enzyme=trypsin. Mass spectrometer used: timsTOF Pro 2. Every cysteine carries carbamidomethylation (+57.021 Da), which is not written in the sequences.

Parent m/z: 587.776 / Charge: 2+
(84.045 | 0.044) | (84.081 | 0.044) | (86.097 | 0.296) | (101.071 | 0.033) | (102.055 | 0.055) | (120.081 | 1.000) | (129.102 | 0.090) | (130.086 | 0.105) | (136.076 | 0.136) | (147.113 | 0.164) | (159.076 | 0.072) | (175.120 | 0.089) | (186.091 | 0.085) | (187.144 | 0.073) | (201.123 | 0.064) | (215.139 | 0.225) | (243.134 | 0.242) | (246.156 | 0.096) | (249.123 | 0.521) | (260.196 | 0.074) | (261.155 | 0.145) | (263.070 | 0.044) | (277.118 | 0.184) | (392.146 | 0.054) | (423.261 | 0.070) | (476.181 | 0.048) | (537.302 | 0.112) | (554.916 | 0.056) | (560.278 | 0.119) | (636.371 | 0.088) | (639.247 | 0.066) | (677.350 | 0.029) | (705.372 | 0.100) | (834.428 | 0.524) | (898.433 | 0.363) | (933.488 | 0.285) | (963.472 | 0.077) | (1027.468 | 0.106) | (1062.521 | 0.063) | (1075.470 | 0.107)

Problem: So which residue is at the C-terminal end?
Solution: Lysine, K.

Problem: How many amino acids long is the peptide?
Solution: 9 residues long.

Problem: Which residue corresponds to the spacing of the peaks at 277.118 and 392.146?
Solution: Gap: 115.028 | Match: aspartate (D) | Residue mass: 115.027

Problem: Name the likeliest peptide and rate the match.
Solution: FEDM(+15.99)VNYIK, probability 99%

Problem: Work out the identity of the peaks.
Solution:
| m/z | ion |
|---|---|
| 84.05 | imm E-H2O |
| 84.08 | imm K-NH3 |
| 86.10 | imm L/I |
| 102.06 | imm E |
| 120.08 | imm F |
| 129.10 | y1-H2O |
| 130.09 | y1-NH3 |
| 136.08 | imm Y |
| 147.11 | y1 |
| 249.12 | a2 |
| 260.20 | y2 |
| 263.07 | internal-DM(+15.99) |
| 277.12 | b2 |
| 392.15 | b3 |
| 423.26 | y3 |
| 476.18 | internal-DM(+15.99)VN |
| 537.30 | y4 |
| 636.37 | y5 |
| 898.43 | y7 |
| 963.47 | y8-CH4SO |
| 1027.47 | y8 |